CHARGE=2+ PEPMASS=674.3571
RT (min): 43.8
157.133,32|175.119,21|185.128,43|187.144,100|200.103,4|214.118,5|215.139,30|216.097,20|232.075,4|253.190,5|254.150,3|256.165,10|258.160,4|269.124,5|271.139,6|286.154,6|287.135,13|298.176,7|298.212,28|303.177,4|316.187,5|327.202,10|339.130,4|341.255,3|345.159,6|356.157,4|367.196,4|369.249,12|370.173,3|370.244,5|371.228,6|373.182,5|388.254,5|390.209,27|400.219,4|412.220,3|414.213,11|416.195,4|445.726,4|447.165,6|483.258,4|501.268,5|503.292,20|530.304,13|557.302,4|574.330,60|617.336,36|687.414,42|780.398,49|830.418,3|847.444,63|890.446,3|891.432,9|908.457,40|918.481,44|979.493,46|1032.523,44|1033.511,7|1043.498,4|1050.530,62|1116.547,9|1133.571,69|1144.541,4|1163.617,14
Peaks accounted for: 175.119: y(1) +R, 303.177: y(2) +Q, 390.209: y(3) +S, 503.292: y(4) +L, 574.330: y(5) +A, 687.414: y(6) +I, 847.444: y(7) +C[Carbamidomethyl], 918.481: y(8) +A, 1032.523: y(9) +N, 1133.571: y(10) +T, 215.139: b(2) +TL, 316.187: b(3) +T, 501.268: b(5) +NA, 286.154: y(2)-17, 373.182: y(3)-17, 557.302: y(5)-17, 830.418: y(7)-17, 1116.547: y(10)-17, 298.176: b(3)-18, 412.220: b(4)-18, 483.258: b(5)-18, 187.144: a(2), 157.133: int(IA-28), 185.128: int(IA), 216.097: int(TN), 232.075: int(AC[Carbamidomethyl]), 269.124: int(TNA-18), 287.135: int(TNA), 298.212: int(IAL), 345.159: int(AC[Carbamidomethyl]I), 400.219: int(LTNA), 416.195: int(AC[Carbamidomethyl]IA), 447.165: int(TNAC[Carbamidomethyl])
What it could be: {"TLTNAC[Carbamidomethyl]IALSQR": "secure"}
Elemental formula: C55H98N18O19S
Mass error: +1.5 ppm
Backbone bonds with an ion: 10 of 11
From protein: Leukotriene A-4 hydrolase (LTA4H, P09960)
Position in protein: 464-475
Species: Homo sapiens
Observed mass: 1346.700 Da
Order not shown by the fragments: T1-L2

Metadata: The biological material was derived from Homo sapiens. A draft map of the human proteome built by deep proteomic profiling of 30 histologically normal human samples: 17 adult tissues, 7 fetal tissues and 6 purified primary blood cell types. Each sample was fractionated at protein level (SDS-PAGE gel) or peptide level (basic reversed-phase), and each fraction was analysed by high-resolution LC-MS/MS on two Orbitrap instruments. Experimental condition: clinical group: histologically normal; time: adult; material: B cells; extract: basic reversed-phase peptide fractionation; method: basic reversed-phase fractionation, LTQ Orbitrap Elite; fraction: 11. Fragmentation | HCD.